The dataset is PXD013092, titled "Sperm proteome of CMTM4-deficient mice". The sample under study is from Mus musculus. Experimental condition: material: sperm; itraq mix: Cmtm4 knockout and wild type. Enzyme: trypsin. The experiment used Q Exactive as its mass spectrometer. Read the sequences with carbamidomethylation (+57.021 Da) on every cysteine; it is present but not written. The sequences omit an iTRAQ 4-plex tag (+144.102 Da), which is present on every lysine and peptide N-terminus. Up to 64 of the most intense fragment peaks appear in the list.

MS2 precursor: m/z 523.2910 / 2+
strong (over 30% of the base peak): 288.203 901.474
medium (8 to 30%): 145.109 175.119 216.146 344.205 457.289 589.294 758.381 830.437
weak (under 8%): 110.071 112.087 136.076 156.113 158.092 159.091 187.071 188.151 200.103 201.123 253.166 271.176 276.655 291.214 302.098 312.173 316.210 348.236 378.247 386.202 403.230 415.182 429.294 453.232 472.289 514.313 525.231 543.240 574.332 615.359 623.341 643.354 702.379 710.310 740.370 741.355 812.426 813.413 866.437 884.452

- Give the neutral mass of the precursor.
  1044.567 Da [(m/z − 1.00728) × 2].

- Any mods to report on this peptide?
  No modifications to list.

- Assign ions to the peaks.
  y1+ at 175.12, y2+ at 288.20, y3+ at 403.23, y5+ at 589.29, y6+ at 702.38, y7+ at 830.44, b1+ at 216.15, b2+ at 344.21, b3+ at 457.29, b4+ at 514.31, b5+ at 643.35, b6+ at 758.38, y1-NH3+ at 158.09, y2-NH3+ at 271.18, y3-NH3+ at 386.20, y7-H2O+ at 812.43, y7-NH3+ at 813.41, b6-H2O+ at 740.37, b6-NH3+ at 741.36, a1+ at 188.15, a2+ at 316.21, a3+ at 429.29, a5+ at 615.36, int. GE at 187.07, int. GED at 302.10, int. LGED at 415.18, imm. R-NH3 at 112.09, tag ion at 145.11

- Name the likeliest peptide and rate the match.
  - AQLGEDIR - confident

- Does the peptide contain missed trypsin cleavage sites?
  None.

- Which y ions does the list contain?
  y1, y2, y3, y5, y6 and y7.